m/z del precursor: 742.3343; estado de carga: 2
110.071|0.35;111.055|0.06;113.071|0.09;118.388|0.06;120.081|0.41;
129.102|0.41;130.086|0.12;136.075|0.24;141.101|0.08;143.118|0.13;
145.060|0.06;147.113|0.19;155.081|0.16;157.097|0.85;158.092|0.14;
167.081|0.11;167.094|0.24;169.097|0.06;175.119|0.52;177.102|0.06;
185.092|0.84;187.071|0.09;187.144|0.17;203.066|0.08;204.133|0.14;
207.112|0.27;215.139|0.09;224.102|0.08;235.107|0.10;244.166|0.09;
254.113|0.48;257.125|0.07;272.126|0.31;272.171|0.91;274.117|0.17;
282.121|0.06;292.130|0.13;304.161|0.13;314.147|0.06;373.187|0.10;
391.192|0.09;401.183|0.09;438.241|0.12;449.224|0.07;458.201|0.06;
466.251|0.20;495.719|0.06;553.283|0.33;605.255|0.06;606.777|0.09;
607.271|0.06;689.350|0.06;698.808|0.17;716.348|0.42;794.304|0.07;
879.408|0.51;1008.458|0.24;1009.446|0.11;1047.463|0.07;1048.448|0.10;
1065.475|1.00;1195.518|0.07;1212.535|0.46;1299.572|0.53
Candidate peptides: {"SPSFGEYYSH(cam)PR": "90%"}
Molecular formula: C67H90N18O21
Precursor error: +0.8 ppm
Matched intensity: 75%
Backbone bonds with an ion: 10 of 11
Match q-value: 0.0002
Protein: Catalase HPII (katE, P21179)
Measured neutral mass: 1482.654 Da
Assignments: 175.119 y1; 272.171 y2; 466.251 y3; 553.283 y4; 716.348 y5; 879.408 y6; 1008.458 y7; 1065.475 y8; 1212.535 y9; 606.777 y9++; 1299.572 y10; 185.092 b2; 272.126 b3; 605.255 b6; 158.092 y1-NH3; 449.224 y3-NH3; 495.719 y7-H2O++; 1047.463 y8-H2O; 1048.448 y8-NH3; 1195.518 y9-NH3; 167.081 b2-H2O; 254.113 b3-H2O; 401.183 b4-H2O; 458.201 b5-H2O; 157.097 a2; 187.071 internal GE; 207.112 internal SF-CO; 235.107 internal SF; 274.117 internal SFG-H2O; 282.121 internal SH(cam); 292.130 internal SFG; 110.071 Imm-H; 120.081 Imm-F; 136.075 Imm-Y

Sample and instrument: Taxonomy: Escherichia coli. For digestion, trypsin was used. Tandem mass spectra were obtained on Q Exactive by means of HCD fragmentation.